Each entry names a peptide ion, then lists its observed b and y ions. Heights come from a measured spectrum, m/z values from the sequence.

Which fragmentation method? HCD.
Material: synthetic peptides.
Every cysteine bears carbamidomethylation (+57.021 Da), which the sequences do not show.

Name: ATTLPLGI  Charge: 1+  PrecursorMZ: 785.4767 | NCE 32
```
173.092   0.01 b2
189.123   0.03 y2
274.140   0.08 b3
302.207   0.08 y3
387.224   0.04 b4
399.260   1.00 y4
484.277   0.03 b5
512.344   0.06 y5
597.361   0.01 b6
```

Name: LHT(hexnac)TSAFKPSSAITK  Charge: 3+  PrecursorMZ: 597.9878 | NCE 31
```
147.113   0.12 y1
248.160   0.28 y2
251.150   1.00 b2
352.203   0.37 y7²⁺
568.819   0.06 y11²⁺
606.346   0.04 y6
703.398   0.85 y7
831.493   0.14 y8
978.562   0.14 y9
1136.631   0.18 y11
1237.679   0.20 y12
```

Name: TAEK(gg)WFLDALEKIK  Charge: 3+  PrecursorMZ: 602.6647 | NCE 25
```
147.113   0.12 y1
173.092   0.31 b2
302.135   0.05 b3
351.231   0.09 y6²⁺
388.292   0.05 y3
408.745   0.10 y7²⁺
439.214   0.10 b6²⁺
465.287   0.13 y8²⁺
517.334   0.12 y4
538.821   0.09 y9²⁺
544.273   0.10 b4
630.419   0.11 y5
631.861   0.11 y10²⁺
701.456   0.13 y6
730.352   0.07 b5
752.930   0.17 y11²⁺
773.899   0.05 b12²⁺
816.483   0.40 y7
817.451   1.00 y12²⁺
830.441   0.08 b13²⁺
852.970   0.15 y13²⁺
877.420   0.20 b6
929.567   0.18 y8
```

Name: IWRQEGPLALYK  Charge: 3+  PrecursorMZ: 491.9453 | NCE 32
```
147.113   0.44 y1
300.171   0.06 b2
310.176   0.71 y2
352.721   0.13 y6²⁺
385.701   0.05 b6²⁺
423.260   0.26 y3
434.227   0.08 b7²⁺
456.272   0.06 b3
490.769   0.03 b8²⁺
494.297   0.37 y4
526.288   0.05 b9²⁺
584.330   0.06 b4
587.833   0.37 y10²⁺
607.381   0.17 y5
680.872   1.00 y11²⁺
704.434   0.17 y6
713.373   0.12 b5
761.456   0.09 y7
770.394   0.45 b6
867.447   0.07 b7
1051.568   0.35 b9
```

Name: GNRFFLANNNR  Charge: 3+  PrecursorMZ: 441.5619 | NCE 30
```
175.119   0.09 y1
311.658   0.01 b5²⁺
328.173   0.14 b3
403.205   0.24 y3
475.241   0.18 b4
517.248   0.85 y4
588.285   1.00 y5
622.310   0.54 b5
701.369   0.20 y6
735.394   0.23 b6
806.431   0.07 b7
```

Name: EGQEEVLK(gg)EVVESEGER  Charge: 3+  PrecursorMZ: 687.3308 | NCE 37
```
175.119   0.22 y1
187.071   0.07 b2
304.162   0.04 y2
315.130   0.08 b3
361.183   0.31 y3
444.173   0.04 b4
490.226   0.09 y4
573.215   0.08 b5
577.258   0.60 y5
638.312   0.04 y10²⁺
672.284   0.07 b6
694.854   0.02 y11²⁺
706.300   0.78 y6
785.368   0.05 b7
805.369   1.00 y7
904.437   0.40 y8
1027.505   0.02 b8
1033.480   0.42 y9
1156.548   0.02 b9
1275.618   0.09 y10
1388.702   0.02 y11
```

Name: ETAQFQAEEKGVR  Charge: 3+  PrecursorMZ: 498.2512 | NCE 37
```
175.119   0.20 y1
230.156   0.01 y4²⁺
274.187   0.04 y2
294.677   0.04 y5²⁺
331.209   0.39 y3
359.198   0.01 y6²⁺
394.717   0.22 y7²⁺
458.746   0.09 y8²⁺
459.304   0.36 y4
532.280   0.25 y9²⁺
588.346   0.31 y5
596.309   0.02 y10²⁺
631.828   0.02 y11²⁺
682.352   0.02 y12²⁺
717.389   0.42 y6
788.426   1.00 y7
916.485   0.27 y8
1063.553   0.24 y9
```

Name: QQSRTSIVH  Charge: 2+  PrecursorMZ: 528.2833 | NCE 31
```
156.077   1.00 y1
255.145   0.18 y2
401.214   0.03 b7²⁺
450.749   0.03 b8²⁺
688.337   0.04 b6
799.442   0.06 y7
801.421   0.18 b7
900.490   0.59 b8
```

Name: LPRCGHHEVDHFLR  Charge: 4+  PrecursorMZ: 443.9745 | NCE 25
```
175.119   0.15 y1
211.144   0.02 b2
218.139   0.10 y3²⁺
286.669   0.39 y4²⁺
288.203   0.37 y2
329.824   0.02 b8³⁺
344.182   0.04 y5²⁺
351.514   0.51 y8³⁺
361.182   0.24 b6²⁺
362.847   0.02 b9³⁺
367.245   0.01 b3
393.716   0.06 y6²⁺
397.200   0.07 y9³⁺
401.189   0.07 b10³⁺
416.207   0.19 y10³⁺
429.711   0.16 b7²⁺
435.271   0.98 y3
446.876   0.45 b11³⁺
458.238   0.15 y7²⁺
469.551   0.01 y11³⁺
494.233   0.15 b8²⁺
495.898   0.04 b12³⁺
521.585   0.06 y12³⁺
526.767   0.56 y8²⁺
527.276   0.28 b4
543.767   0.06 b9²⁺
553.936   1.00 y13³⁺
572.330   0.09 y4
584.297   0.06 b5
595.297   0.02 y9²⁺
601.280   0.97 b10²⁺
669.810   0.28 b11²⁺
687.357   0.05 y5
721.356   0.29 b6
743.344   0.01 b12²⁺
786.426   0.06 y6
915.468   0.05 y7
1201.553   0.01 b10
```

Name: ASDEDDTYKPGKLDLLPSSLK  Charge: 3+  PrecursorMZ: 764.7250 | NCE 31
```
147.113   0.15 y1
159.076   0.25 b2
260.197   0.09 y2
274.103   0.20 b3
347.229   0.10 y3
403.146   0.06 b4
434.261   0.06 y4
518.173   0.07 b5
531.314   1.00 y5
585.858   0.03 y11²⁺
633.200   0.03 b6
634.385   0.34 y12²⁺
644.398   0.20 y6
698.432   0.28 y13²⁺
710.833   0.03 b13²⁺
734.247   0.05 b7
757.482   0.25 y7
779.964   0.12 y14²⁺
830.488   0.20 y15²⁺
872.509   0.34 y8
881.431   0.03 b16²⁺
888.001   0.18 y16²⁺
945.515   0.34 y17²⁺
985.593   0.21 y9
1010.036   0.21 y18²⁺
1067.549   0.18 y19²⁺
1111.065   0.10 y20²⁺
1170.709   0.05 y11
1267.762   0.63 y12
1395.857   0.05 y13
```

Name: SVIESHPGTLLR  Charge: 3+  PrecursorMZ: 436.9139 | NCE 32
```
175.119   0.16 y1
187.108   0.12 b2
288.203   0.02 y2
328.708   0.05 y6²⁺
397.238   0.06 y7²⁺
401.287   0.01 y3
440.754   0.07 y8²⁺
502.335   0.02 y4
505.275   0.09 y9²⁺
559.356   0.09 y5
561.817   0.15 y10²⁺
656.409   1.00 y6
793.468   0.04 y7
880.500   0.12 y8
1009.543   0.03 y9
```

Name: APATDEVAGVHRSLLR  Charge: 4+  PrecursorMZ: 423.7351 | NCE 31
```
169.097   0.07 b2
175.119   0.11 y1
240.134   0.02 b3
261.165   0.02 y6³⁺
294.187   0.01 y7³⁺
313.195   0.03 y8³⁺
336.874   0.05 y9³⁺
341.182   0.01 b4
391.243   0.10 y6²⁺
440.777   0.06 y7²⁺
456.209   0.06 b5
469.288   0.58 y8²⁺
488.319   0.04 y4
504.807   1.00 y9²⁺
554.341   0.14 y10²⁺
585.251   0.13 b6
618.862   0.08 y11²⁺
676.376   0.09 y12²⁺
684.320   0.03 b7
726.900   0.06 y13²⁺
762.418   0.04 y14²⁺
```

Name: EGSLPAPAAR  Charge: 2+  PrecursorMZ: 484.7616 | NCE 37
```
175.119   0.09 y1
187.071   0.05 b2
274.103   0.11 b3
291.672   0.05 y6²⁺
317.193   0.01 y3
414.246   0.26 y4
485.283   0.10 y5
582.336   1.00 y6
695.420   0.03 y7
782.452   0.02 y8
```

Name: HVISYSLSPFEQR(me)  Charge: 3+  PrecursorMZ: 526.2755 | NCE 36
```
189.135   0.16 y1
237.135   0.39 b2
317.193   0.28 y2
344.177   0.01 b6²⁺
345.682   0.37 y5²⁺
350.219   0.18 b3
389.198   0.03 y6²⁺
437.251   0.12 b4
444.235   0.02 b8²⁺
446.236   0.25 y3
593.304   0.53 y4
600.314   0.09 b5
687.346   0.31 b6
690.357   1.00 y5
777.389   0.29 y6
800.430   0.04 b7
890.473   0.04 y7
```